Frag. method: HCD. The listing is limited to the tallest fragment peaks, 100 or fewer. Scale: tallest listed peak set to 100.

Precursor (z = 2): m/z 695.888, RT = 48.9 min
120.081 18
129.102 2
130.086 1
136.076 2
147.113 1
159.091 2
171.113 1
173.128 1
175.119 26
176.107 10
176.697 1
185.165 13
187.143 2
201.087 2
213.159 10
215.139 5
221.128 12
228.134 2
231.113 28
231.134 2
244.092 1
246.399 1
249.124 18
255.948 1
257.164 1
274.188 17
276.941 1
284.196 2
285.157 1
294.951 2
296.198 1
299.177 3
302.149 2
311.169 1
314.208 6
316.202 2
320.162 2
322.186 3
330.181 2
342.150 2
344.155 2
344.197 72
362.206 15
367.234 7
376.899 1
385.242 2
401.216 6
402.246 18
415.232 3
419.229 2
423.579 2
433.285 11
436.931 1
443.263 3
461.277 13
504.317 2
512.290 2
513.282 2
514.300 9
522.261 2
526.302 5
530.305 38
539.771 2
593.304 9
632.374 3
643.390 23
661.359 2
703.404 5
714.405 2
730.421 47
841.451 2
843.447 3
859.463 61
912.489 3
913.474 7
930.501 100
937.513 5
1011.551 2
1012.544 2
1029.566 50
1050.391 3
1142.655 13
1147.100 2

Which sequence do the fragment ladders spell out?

Neutral precursor mass: 1389.761 Da, from m/z 695.888 at charge 2+.

The y-ion series, read from the C-terminus, with a start of 19.018 (water plus a proton):
y1 175.119: +156.101 = R
y2 274.188: +99.069 = V
y3 402.246: +128.058 = Q
y4 530.305: +128.059 = Q
y5 643.390: +113.085 = L/I
y6 730.421: +87.031 = S
y7 859.463: +129.042 = E
y8 930.501: +71.038 = A
y9 1029.566: +99.065 = V
y10 1142.655: +113.089 = L/I
Interval from the last y ion to the full peptide (MH+): 248.11 = a gap, perhaps F + T

The b ions, taken from the N-terminus, build up from a proton (1.007):
b2 249.124: +248.117 = a gap, perhaps F + T
b3 362.206: +113.082 = L/I
b4 461.277: +99.071 = V
b6 661.359: +200.082 = a gap, perhaps A + E

Putting the steps together: [248.117]LVAESLQQVR. This is not a full sequence. Read L as L or I.

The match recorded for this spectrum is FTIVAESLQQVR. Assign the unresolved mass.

Gap 248.117 -> FT (248.116)
Peptide mass: 1389.762 Da (calculated).

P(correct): 0.99
Assigned peaks: [(930.501, "y8+"), (344.197, "b3-H2O+"), (859.463, "y7+"), (1029.566, "y9+"), (730.421, "y6+"), (530.305, "y4+"), (231.113, "b2-H2O+"), (175.119, "y1+"), (643.390, "y5+"), (120.081, "imm. F"), (249.124, "b2+"), (402.246, "y3+"), (274.188, "y2+"), (362.206, "b3+"), (185.165, "internal-IV-CO"), (1142.655, "y10+"), (461.277, "b4+"), (221.128, "a2+"), (213.159, "internal-IV"), (514.300, "b5-H2O+"), (913.474, "y8-NH3+"), (314.208, "internal-TIV"), (215.139, "internal-TI"), (912.489, "y8-H2O+"), (443.263, "b4-H2O+"), (201.087, "internal-AE"), (1012.544, "y9-NH3+"), (1011.551, "y9-H2O+"), (228.134, "internal-QV"), (841.451, "y7-H2O+"), (284.196, "internal-IVA"), (661.359, "b6+"), (385.242, "internal-TIVA"), (512.290, "y4-H2O+"), (513.282, "y4-NH3+"), (187.143, "internal-TI-CO"), (296.198, "internal-TIV-H2O"), (257.164, "y2-NH3+"), (171.113, "internal-VA")]